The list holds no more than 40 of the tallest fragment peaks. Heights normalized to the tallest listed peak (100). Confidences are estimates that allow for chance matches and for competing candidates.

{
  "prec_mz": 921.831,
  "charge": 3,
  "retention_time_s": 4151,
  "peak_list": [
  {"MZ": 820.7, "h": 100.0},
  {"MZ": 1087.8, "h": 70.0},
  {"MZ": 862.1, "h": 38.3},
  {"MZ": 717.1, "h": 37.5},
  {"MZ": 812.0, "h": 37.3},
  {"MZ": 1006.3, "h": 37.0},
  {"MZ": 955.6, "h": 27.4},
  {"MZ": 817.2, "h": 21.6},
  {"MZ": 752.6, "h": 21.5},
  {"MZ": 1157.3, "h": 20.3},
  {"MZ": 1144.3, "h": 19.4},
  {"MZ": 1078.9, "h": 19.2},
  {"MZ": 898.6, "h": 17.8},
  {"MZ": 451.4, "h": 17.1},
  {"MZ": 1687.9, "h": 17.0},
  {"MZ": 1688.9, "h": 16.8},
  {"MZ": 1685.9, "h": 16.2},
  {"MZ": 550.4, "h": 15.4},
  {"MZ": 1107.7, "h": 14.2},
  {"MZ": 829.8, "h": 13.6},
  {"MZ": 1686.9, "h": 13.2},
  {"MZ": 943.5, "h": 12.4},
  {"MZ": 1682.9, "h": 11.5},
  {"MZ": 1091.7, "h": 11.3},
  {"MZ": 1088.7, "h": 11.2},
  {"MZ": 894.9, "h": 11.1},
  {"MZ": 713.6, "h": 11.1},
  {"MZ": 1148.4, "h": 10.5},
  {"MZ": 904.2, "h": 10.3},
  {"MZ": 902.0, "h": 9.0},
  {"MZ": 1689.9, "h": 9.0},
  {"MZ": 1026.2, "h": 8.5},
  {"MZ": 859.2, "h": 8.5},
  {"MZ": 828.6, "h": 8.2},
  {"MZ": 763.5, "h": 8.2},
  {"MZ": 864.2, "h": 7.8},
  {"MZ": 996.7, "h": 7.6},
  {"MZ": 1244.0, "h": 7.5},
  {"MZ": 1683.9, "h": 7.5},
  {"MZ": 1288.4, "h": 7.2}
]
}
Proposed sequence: YISLIYTNYEAGK[TMTpro]DDYVK[TMTpro] [99%]
Theoretical neutral mass: 2762.4664 Da
Matched intensity: 52%
Bonds covered: 14 of 17
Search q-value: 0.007
Observed mass: 2762.471 Da
Order not shown by the fragments: Y1-I2, S3-L4, G12-K13
Assigned peaks: y1 (451.4); y2 (550.4); y3 (713.6); y7^2+ (717.1); y8^2+ (752.6); y9^2+ (817.2); y4 (828.6); y16^3+ (829.8); y10^2+ (898.6); b13-18^2+ (902.0); y5 (943.5); y11^2+ (955.6); y12^2+ (1006.3); b15^2+ (1026.2); y13^2+ (1087.8); b16^2+ (1107.7); y14^2+ (1144.3); b17-18^2+ (1148.4); b17^2+ (1157.3); y16^2+ (1244.0)

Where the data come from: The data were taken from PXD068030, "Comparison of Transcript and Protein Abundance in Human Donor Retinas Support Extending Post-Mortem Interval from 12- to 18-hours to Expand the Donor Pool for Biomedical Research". Sample origin: Homo sapiens. Recorded for this sample: material: retina (macular punch inferior to fovea); mixed in multiplex: post-mortem interval 12 h and 18 h, 7 donors; fraction: high pH fraction 30% acetonitrile. The peptides come from proteins digested with trypsin. Precursors were fragmented using CID; instrument: Orbitrap Eclipse. Fragments were measured at unit resolution, so match them within 0.5 m/z.